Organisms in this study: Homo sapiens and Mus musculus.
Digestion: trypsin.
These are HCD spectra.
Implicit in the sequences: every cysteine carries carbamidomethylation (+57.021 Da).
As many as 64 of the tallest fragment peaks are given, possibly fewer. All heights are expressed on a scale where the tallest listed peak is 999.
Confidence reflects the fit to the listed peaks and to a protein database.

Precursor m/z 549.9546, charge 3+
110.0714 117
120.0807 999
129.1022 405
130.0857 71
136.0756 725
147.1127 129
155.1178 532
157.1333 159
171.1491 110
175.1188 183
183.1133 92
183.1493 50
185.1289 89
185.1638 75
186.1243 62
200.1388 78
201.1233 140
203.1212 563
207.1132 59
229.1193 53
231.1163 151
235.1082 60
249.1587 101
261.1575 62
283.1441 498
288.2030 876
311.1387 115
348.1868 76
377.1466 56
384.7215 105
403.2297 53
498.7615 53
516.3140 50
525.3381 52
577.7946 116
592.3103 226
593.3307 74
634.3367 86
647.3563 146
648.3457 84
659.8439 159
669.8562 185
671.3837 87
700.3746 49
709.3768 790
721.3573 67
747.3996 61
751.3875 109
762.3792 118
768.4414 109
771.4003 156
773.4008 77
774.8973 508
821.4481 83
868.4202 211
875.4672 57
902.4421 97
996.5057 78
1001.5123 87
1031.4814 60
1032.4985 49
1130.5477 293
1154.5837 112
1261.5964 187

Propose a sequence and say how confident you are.
1. VMVSRAEIDMLDIR - 99%

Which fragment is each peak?
175.1188 is y1 | 288.2030 is y2 | 403.2297 is y3 | 516.3140 is y4 | 647.3563 is y5 | 762.3792 is y6 | 875.4672 is y7 | 659.8439 is y11^2 | 709.3768 is y12^2 | 774.8973 is y13^2 | 231.1163 is b2 | 773.4008 is b7 | 1001.5123 is b9 | 700.3746 is y12-H2O^2 | 203.1212 is a2
Probable second peptide in the scan: FYALSAKFEPFSNK [z=3] - 147.1127 is y1 | 261.1575 is y2 | 311.1387 is b2 | 348.1868 is y3 | 592.3103 is y5 | 868.4202 is y7 | 1154.5837 is b10